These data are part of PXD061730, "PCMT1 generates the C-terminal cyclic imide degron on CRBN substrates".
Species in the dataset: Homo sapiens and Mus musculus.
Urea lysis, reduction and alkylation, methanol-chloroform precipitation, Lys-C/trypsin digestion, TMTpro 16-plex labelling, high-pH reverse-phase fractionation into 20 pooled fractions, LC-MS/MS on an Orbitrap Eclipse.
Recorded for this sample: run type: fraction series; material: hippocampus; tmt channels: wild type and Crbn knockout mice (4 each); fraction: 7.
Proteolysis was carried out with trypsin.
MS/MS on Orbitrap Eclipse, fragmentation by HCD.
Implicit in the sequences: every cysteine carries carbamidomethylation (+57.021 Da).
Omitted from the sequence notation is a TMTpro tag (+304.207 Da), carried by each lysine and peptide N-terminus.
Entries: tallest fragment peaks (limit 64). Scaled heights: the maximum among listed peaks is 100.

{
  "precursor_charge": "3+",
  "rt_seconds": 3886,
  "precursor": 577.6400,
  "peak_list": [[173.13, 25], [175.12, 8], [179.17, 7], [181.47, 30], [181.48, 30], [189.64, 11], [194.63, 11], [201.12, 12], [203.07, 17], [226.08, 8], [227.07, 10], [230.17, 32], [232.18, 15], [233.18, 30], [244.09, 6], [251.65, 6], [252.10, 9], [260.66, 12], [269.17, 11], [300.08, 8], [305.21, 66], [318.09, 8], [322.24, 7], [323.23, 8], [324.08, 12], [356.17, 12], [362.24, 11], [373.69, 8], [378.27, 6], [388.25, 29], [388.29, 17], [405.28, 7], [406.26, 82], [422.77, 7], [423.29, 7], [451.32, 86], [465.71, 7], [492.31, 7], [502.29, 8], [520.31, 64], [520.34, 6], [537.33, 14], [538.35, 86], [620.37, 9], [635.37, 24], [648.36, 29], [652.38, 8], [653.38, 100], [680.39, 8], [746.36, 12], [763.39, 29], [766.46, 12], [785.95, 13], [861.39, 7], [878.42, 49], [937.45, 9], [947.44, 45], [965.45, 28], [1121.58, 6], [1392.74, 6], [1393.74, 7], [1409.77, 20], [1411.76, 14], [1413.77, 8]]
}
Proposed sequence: TNQDDSLDSK
Conf.: 0.99
Chemical formula: C59[13C]14H121N15[15N]4O28; Monoisotopic mass: 1729.8980 Da; Precursor mass error: +0.1 ppm; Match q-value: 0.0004; Protein: Protein sel-1 homolog 1 (Sel1l, Q9Z2G6); Species: Mus musculus; Measured neutral mass: 1729.898 Da
What each peak is:
SL-CO internal: 173.13
SL internal: 201.12
DS internal: 203.07
QD internal: 244.09
DDS-H2O internal: 300.08
intact tag: 305.21
DDS internal: 318.09
a1: 378.27
b1: 406.26
y1: 451.32
a2: 492.31
b2-H2O: 502.29
b2: 520.31
y2-H2O: 520.34
y2: 538.35
a3: 620.37
y3-H2O: 635.37
b3: 648.36
y3: 653.38
b4-NH3: 746.36
b4: 763.39
y4: 766.46
b5-NH3: 861.39
b5: 878.42
a6: 937.45
b6-H2O: 947.44
b6: 965.45